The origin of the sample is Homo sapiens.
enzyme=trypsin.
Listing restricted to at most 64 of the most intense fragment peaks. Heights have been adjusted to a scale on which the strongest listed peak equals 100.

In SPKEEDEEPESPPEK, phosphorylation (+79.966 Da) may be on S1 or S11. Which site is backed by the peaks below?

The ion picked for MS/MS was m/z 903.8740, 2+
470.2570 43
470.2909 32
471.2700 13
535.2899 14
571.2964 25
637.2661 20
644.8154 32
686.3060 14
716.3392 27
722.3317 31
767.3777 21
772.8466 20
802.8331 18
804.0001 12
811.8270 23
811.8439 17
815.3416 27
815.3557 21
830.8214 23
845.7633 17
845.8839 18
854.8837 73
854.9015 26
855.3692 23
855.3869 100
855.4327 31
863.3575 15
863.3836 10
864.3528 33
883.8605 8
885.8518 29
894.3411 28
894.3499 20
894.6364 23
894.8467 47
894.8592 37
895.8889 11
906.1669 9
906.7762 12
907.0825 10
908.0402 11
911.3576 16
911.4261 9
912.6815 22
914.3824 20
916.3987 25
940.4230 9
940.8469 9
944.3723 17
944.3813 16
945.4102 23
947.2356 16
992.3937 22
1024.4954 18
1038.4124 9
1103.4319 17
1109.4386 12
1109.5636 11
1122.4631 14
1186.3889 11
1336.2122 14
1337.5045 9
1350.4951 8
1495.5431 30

The site is S11, that is, SPKEEDEEPES[+79.9663]PPEK. ion(s): y13^2+ at 811.8270, b7 at 815.3416 and y8 at 992.3937 | fits: S11 | does not fit: S1.

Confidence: almost certain
Assigned peaks: y4 470.2570, y5 637.2661, b6 686.3060, y13-H2O^2+ 802.8331, y13^2+ 811.8270, b7 815.3416, b14^2+ 830.8214, precursor-H3PO4^2+ 854.8837, precursor-H3PO4^2+ isotope 855.3869, y7 863.3575, precursor-H2O^2+ 894.8592, b8 944.3813, y8 992.3937, y9-H2O 1103.4319, b11 1337.5045